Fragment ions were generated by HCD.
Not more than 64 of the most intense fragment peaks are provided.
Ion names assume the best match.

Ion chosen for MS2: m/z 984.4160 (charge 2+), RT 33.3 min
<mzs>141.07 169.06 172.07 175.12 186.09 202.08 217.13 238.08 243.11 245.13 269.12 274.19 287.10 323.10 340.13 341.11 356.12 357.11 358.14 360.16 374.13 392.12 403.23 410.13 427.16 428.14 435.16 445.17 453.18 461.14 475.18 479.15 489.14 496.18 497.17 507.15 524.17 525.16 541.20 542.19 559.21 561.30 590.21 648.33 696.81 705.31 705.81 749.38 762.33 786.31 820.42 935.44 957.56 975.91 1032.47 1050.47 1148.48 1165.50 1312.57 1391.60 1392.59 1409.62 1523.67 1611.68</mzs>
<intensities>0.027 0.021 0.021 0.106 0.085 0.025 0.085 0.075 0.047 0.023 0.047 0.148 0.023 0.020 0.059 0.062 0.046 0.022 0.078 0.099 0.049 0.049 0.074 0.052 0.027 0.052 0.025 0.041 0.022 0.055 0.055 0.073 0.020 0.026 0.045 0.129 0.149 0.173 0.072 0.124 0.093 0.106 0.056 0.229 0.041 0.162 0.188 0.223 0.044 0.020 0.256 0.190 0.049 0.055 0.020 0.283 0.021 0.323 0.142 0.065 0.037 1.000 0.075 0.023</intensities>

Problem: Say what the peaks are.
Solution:
y1	175.12
y2	274.19
y3	403.23
y5	561.30
y6	648.33
y7	749.38
y8	820.42
y9	935.44
y10	1050.47
y11	1165.50
y12	1312.57
y13	1409.62
y13²⁺	705.31
y14	1523.67
y14²⁺	762.33
b2	186.09
b3	243.11
b4	358.14
b5	445.17
b6	559.21
y10-H2O	1032.47
y11-NH3	1148.48
y13-H2O	1391.60
y13-NH3	1392.59
y13-NH3²⁺	696.81
b2-NH3	169.06
b4-H2O	340.13
b4-NH3	341.11
b5-H2O	427.16
b5-NH3	428.14
b6-H2O	541.20
b6-NH3	542.19
b8-NH3	786.31
precursor-NH3²⁺	975.91
internal NG	172.07
internal SN	202.08
internal PF-CO	217.13
internal PF	245.13
internal NGD	287.10
internal PFD	360.16
internal NGDS	374.13
internal PFDD	475.18
internal PFDDD	590.21
y13²⁺ iso1	705.81

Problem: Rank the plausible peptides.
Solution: ANGDSNPFDDDATSGTEVR
ID confidence: very high, 98%

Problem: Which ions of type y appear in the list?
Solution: y1, y2, y3, y5, y6, y7, y8, y9, y10, y11, y12, y13 and y14.